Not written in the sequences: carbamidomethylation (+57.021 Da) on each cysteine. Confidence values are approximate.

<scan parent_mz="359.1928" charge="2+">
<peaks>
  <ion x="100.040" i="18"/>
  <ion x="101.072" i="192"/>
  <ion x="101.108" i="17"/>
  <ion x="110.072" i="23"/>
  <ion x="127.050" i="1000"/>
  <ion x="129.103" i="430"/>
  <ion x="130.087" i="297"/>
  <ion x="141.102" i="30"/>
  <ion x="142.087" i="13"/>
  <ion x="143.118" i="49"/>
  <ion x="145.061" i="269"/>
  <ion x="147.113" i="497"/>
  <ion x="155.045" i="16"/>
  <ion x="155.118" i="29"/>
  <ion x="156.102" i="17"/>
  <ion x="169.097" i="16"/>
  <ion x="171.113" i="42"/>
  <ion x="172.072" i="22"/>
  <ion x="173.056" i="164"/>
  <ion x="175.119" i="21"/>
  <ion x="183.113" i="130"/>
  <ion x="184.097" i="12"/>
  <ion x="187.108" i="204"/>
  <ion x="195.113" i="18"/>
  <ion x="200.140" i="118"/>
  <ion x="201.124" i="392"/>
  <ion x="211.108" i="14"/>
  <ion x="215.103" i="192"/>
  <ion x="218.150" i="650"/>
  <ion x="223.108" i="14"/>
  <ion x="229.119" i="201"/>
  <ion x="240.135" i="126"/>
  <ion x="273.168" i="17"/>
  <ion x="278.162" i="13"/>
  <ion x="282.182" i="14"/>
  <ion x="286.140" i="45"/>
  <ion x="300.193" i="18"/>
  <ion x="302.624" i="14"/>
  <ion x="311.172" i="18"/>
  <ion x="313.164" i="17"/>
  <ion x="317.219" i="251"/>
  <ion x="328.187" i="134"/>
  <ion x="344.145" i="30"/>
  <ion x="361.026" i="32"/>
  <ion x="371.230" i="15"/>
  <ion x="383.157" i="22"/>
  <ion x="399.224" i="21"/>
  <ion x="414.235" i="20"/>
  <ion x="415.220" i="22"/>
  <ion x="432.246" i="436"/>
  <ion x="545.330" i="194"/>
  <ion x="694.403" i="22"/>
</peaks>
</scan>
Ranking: {"GDLDVAK": "firm, 99%"}
PTMs: none
Chemical formula: C30H52N8O12
Explained intensity: 72%
Cleavages seen: 5 of 6
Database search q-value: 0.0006
Termini: one end was not made by the enzyme
Labelled peaks: 101.108 is imm K; 129.103 is y1-H2O; 130.087 is y1-NH3; 143.118 is int VA-CO; 145.061 is a2; 147.113 is y1; 155.045 is b2-H2O; 171.113 is int VA; 173.056 is b2; 187.108 is int DV-CO; 200.140 is y2-H2O; 201.124 is y2-NH3; 215.103 is int DV; 218.150 is y2; 229.119 is int DL; 273.168 is y5 2+; 286.140 is b3; 300.193 is y3-NH3; 317.219 is y3; 328.187 is int LDV; 344.145 is int DLD; 383.157 is b4-H2O; 399.224 is int LDVA; 414.235 is y4-H2O; 415.220 is y4-NH3; 432.246 is y4; 545.330 is y5

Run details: Proteins were cut into peptides with trypsin.